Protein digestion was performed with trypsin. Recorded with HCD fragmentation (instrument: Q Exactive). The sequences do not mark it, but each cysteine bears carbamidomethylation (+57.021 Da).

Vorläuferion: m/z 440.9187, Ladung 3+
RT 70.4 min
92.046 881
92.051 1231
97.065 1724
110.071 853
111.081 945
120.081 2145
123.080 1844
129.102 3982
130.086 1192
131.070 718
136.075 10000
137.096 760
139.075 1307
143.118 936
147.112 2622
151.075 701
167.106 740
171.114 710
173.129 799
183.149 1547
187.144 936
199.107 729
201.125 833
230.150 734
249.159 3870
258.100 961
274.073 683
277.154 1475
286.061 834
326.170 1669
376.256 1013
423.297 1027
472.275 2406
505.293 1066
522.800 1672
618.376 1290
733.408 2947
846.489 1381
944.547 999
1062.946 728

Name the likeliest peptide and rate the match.
1) YLTPLDIETKK (99%)

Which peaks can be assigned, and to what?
[(147.11, "y(1)"), (376.26, "y(3)"), (505.29, "y(4)"), (618.38, "y(5)"), (733.41, "y(6)"), (846.49, "y(7)"), (472.28, "y(8)²⁺"), (522.80, "y(9)²⁺"), (277.15, "b(2)"), (129.10, "y(1)-H2O"), (130.09, "y(1)-NH3"), (249.16, "a(2)"), (171.11, "internal TP-CO"), (199.11, "internal TP"), (230.15, "internal TK"), (326.17, "internal PLD"), (136.08, "immonium Y")]

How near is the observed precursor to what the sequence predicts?
With a calculated m/z of 440.9185, the error comes to +0.5 ppm.

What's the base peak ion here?
m/z 136.075 is due to immonium Y, that is, the immonium ion of tyrosine.

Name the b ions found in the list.
b2.

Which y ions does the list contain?
y1, y3, y4, y5, y6, y7, y8 and y9.